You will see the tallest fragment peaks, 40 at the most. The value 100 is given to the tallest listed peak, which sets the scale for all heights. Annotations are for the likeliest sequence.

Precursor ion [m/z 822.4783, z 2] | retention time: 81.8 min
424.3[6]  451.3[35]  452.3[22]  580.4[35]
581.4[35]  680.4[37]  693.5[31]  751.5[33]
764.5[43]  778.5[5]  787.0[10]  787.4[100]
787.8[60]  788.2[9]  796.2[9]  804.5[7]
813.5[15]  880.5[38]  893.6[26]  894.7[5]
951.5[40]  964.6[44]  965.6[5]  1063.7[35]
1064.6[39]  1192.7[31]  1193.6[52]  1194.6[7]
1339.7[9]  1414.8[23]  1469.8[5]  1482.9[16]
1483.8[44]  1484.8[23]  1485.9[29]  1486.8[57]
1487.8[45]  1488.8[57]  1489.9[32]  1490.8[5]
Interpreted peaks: 451.3 (y1 +K[TMTpro]), 580.4 (y2 +E), 693.5 (y3 +L), 764.5 (y4 +A), 893.6 (y5 +E), 964.6 (y6 +A), 1063.7 (y7 +V), 1192.7 (y8 +E), 452.3 (b1 +[TMTpro]-F), 680.4 (b3 +EV), 751.5 (b4 +A), 880.5 (b5 +E), 951.5 (b6 +A), 1064.6 (b7 +L), 1193.6 (b8 +E), 424.3 (a1), 813.5 (precursor-H2O 2+), 894.7 (y5 13C), 965.6 (y6 13C), 1194.6 (b8 13C)
Peptide call: [TMTpro]-FEVAEALEK[TMTpro], secure
Modified residues: a TMTpro tag on the N-terminus and a TMTpro tag on K9
Molecular formula: C63[13C]14H124N12[15N]4O22
Precursor error: -0.4 ppm
Share of listed intensity explained: 50%
Backbone bonds with an ion: 8 of 8
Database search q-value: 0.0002
Measured neutral mass: 1642.942 Da

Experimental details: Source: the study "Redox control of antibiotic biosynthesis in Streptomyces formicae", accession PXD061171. The biological source of the sample is Streptomyces formicae. Experimental condition: material: whole-cell biomass; medium: SFM agar; time: 5 days growth. Digestion was done with trypsin. The peptide ions were fragmented by CID; the mass spectrometer was Orbitrap Eclipse. Low-resolution MS/MS; allow 0.5 m/z on fragment masses.